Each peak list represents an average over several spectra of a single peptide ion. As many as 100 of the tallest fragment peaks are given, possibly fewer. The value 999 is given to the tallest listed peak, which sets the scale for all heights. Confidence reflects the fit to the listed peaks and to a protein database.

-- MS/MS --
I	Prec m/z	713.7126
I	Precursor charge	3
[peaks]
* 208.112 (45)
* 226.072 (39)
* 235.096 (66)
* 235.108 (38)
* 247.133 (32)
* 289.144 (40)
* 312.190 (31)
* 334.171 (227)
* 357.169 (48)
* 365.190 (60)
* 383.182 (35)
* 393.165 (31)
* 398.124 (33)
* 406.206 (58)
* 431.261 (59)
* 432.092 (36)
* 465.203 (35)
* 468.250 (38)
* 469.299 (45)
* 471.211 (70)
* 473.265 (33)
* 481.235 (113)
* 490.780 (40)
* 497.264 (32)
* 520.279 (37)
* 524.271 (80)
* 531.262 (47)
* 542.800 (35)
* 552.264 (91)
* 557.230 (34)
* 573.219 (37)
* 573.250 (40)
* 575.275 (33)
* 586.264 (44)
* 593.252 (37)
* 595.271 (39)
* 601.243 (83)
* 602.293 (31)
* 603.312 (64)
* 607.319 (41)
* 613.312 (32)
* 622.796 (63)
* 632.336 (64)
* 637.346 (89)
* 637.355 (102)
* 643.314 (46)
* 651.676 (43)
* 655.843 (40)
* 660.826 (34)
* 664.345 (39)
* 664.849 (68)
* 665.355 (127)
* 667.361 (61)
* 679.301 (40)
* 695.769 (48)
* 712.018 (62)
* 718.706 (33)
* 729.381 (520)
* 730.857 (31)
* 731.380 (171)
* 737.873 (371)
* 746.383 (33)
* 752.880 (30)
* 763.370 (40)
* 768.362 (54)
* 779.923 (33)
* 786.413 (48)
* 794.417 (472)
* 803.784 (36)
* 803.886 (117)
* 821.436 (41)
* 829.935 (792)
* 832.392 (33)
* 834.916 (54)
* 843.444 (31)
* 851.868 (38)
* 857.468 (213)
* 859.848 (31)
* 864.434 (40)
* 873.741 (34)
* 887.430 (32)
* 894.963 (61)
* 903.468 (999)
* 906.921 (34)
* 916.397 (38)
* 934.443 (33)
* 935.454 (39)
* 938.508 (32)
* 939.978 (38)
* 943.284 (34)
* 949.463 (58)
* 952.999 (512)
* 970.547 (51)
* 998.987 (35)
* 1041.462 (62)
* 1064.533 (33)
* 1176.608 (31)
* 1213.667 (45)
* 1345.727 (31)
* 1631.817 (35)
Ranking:
1. AYVFALFNENLKPGLASER, 99%
PTMs: none
Peak labels: y6 = 632.336, y7 = 729.381, y7^2+ = 365.190, y8 = 857.468, y9 = 970.547, y10^2+ = 542.800, y11^2+ = 607.319, y12^2+ = 664.345, y13^2+ = 737.873, y14^2+ = 794.417, y15^2+ = 829.935, y16^2+ = 903.468, y17^2+ = 952.999, b2 = 235.108, b3 = 334.171, b4 = 481.235, b5 = 552.264, b6 = 665.355, y16-17^2+ = 894.963, a5 = 524.271, a6 = 637.355, int ENL = 357.169, int VFAL = 431.261, int NENL = 471.211

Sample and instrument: The analysed material came from Zea mays. Method used for fragmentation: CID.